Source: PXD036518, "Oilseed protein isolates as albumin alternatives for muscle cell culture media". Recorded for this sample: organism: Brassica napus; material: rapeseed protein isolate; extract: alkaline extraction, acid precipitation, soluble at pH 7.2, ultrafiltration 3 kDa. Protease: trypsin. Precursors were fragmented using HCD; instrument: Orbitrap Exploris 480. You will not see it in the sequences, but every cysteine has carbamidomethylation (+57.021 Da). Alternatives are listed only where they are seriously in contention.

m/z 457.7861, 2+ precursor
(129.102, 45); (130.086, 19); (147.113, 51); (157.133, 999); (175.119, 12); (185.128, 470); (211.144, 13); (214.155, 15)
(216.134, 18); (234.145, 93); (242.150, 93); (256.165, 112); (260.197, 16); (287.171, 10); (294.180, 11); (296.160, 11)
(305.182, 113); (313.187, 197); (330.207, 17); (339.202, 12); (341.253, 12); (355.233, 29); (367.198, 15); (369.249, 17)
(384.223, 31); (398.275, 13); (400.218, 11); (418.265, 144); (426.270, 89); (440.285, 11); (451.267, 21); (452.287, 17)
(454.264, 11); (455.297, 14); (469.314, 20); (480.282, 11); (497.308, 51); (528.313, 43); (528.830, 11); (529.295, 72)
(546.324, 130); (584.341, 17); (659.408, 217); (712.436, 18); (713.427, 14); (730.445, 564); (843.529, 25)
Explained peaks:
- 129.102: y1-H2O
- 130.086: y1-NH3
- 147.113: y1
- 157.133: a2
- 185.128: b2
- 214.155: LQ-CO internal
- 216.134: y2-H2O
- 234.145: y2
- 242.150: LQ internal
- 256.165: b3
- 287.171: y3-H2O
- 305.182: y3
- 313.187: ALQ internal
- 330.207: y6^2
- 341.253: a4
- 355.233: LQL internal
- 369.249: b4
- 400.218: QLAS internal
- 418.265: y4
- 426.270: LALQ internal
- 469.314: a5
- 480.282: b5-NH3
- 497.308: b5
- 528.313: y5-H2O
- 529.295: y5-NH3
- 546.324: y5
- 659.408: y6
- 712.436: y7-H2O
- 730.445: y7
- 843.529: y8
Sequence: ALALQLASK (prob. 99%)
PTMs: none
Molecular formula: C41H75N11O12
Matched intensity: 94%
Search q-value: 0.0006